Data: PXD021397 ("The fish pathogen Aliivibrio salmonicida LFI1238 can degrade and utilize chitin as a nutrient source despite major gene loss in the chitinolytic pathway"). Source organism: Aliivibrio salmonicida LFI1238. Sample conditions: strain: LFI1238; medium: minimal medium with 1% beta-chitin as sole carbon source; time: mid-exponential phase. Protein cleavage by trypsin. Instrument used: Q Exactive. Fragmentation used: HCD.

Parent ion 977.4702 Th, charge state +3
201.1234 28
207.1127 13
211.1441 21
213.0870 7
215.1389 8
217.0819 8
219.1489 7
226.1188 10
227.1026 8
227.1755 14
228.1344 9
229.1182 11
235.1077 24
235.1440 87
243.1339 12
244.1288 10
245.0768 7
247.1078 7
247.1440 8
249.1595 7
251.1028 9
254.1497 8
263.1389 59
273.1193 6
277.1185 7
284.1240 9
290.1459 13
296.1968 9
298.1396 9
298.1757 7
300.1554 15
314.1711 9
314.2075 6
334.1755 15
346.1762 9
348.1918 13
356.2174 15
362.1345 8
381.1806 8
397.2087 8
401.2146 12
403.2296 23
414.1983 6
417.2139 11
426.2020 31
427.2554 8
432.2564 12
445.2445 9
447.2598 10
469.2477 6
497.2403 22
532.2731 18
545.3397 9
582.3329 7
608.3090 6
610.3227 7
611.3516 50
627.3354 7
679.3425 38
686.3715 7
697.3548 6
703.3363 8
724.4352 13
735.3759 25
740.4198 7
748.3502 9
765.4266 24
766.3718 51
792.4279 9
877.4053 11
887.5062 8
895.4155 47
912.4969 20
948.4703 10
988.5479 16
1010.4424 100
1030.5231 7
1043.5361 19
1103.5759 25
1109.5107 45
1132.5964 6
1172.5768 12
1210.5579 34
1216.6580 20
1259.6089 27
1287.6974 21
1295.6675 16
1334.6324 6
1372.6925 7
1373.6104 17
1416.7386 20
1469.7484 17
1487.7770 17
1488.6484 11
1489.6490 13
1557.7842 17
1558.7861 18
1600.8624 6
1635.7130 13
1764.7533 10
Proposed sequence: YVYALSLLDKEFDYTVDESFELDR, very strong
Mods: none | Molecular formula: C135H196N28O45 | Monoisotopic mass: 2929.3909 Da | Mass error: -0.7 ppm | Cleavages seen: 18 of 23 | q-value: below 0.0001 | Taxon: Aliivibrio salmonicida | Neutral mass: 2929.389 Da | Residues whose order the peaks leave open: Y1-V2, L7-K10, D23-R24
Peak assignments:
1010.4424: y8
235.1440: a2
263.1389: b2
766.3718: y6
895.4155: y7
1109.5107: y9
679.3425: y5
1210.5579: y10
426.2020: b3
201.1234: LS internal
235.1077: YA internal
403.2296: y3
497.2403: b4
1558.7861: b13 M+1
532.2731: y4
1373.6104: y11
1557.7842: b13
334.1755: VYA internal
227.1755: LL internal
207.1127: YA-28 internal
1635.7130: y13
348.1918: YAL internal
290.1459: y2
1489.6490: y12 M+1
243.1339: EL internal
877.4053: y7-18
229.1182: LD internal
1488.6484: y12
447.2598: VYAL internal
1764.7533: y14
244.1288: DK internal
296.1968: LSL-18 internal
792.4279: b7-18
217.0819: ES internal
215.1389: EL-28 internal
277.1185: EF internal
245.0768: DE internal
610.3227: b5
469.2477: a4
314.2075: LSL internal
273.1193: y2-17
697.3548: b6
1334.6324: y22^2+